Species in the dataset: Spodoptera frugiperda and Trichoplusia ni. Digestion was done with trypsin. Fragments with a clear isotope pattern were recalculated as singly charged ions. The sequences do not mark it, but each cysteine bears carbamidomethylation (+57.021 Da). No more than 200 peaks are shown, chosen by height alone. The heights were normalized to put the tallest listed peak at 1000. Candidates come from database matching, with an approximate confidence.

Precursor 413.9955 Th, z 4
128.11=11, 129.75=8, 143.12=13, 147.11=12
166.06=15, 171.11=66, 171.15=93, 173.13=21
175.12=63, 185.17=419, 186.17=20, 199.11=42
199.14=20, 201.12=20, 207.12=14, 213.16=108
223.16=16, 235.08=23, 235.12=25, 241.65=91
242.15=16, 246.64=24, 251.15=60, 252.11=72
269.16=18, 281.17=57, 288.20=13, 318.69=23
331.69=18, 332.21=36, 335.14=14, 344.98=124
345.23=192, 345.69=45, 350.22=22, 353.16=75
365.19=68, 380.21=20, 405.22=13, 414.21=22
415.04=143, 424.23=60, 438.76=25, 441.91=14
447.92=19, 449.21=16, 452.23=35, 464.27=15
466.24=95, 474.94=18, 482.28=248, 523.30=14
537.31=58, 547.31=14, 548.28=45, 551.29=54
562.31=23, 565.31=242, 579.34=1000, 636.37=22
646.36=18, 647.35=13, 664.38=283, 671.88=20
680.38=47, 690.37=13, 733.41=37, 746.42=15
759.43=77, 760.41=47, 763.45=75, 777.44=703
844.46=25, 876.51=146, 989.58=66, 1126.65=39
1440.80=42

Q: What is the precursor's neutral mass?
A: 1651.953 Da, from (m/z − 1.00728) × 4.

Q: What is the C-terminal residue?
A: Arginine, symbol R.

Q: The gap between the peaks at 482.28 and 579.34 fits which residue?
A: Gap: 97.06 | Match: proline (P) | Residue mass: 97.05

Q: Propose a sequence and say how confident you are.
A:
#1 IVVTNHLVPTPHGIR 0.99

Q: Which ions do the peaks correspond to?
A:
m/z 143.12: int. GI-CO
m/z 171.11: int. GI
m/z 171.15: int. VV-CO
m/z 173.13: int. VT-CO
m/z 175.12: y1+
m/z 185.17: a2+
m/z 186.17: a2+ M+1
m/z 199.11: int. PT
m/z 199.14: int. VV
m/z 201.12: int. VT
m/z 207.12: int. PH-CO
m/z 213.16: b2+
m/z 223.16: int. HL-CO
m/z 235.12: int. PH
m/z 241.65: y4++
m/z 242.15: y4++ M+1
m/z 251.15: int. HL
m/z 252.11: int. NH
m/z 288.20: y2+
m/z 331.69: y6-H2O++
m/z 335.14: int. TNH-H2O
m/z 345.23: y3+
m/z 350.22: int. HLV
m/z 353.16: int. TNH
m/z 365.19: int. NHL
m/z 380.21: y7-H2O++
m/z 405.22: int. PHGI
m/z 438.76: y8++
m/z 447.92: y12+++
m/z 452.23: int. VTNH
m/z 464.27: y4-H2O+
m/z 466.24: int. TNHL
m/z 482.28: y4+
m/z 562.31: y5-NH3+
m/z 579.34: y5+
m/z 646.36: b6-H2O+
m/z 647.35: b6-NH3+
m/z 664.38: b6+
m/z 680.38: y6+
m/z 759.43: y7-H2O+
m/z 760.41: y7-NH3+
m/z 777.44: y7+
m/z 876.51: y8+
m/z 989.58: y9+
m/z 1126.65: y10+
m/z 1440.80: y13+

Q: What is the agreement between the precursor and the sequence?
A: Using the theoretical m/z of 413.9953, one obtains an error of +0.4 ppm.

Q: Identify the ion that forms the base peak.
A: Peak m/z 579.34 -> y5+: the last 5 residues (PHGIR), charge 1+.

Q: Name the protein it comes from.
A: GAS2-like protein pickled eggs (LOC113494588, A0A7E5VKK4, Trichoplusia ni), residues 395 to 409.

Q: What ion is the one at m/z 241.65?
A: m/z: 241.65 | Ion: y4++ | Description: the last 4 residues (HGIR), charge 2+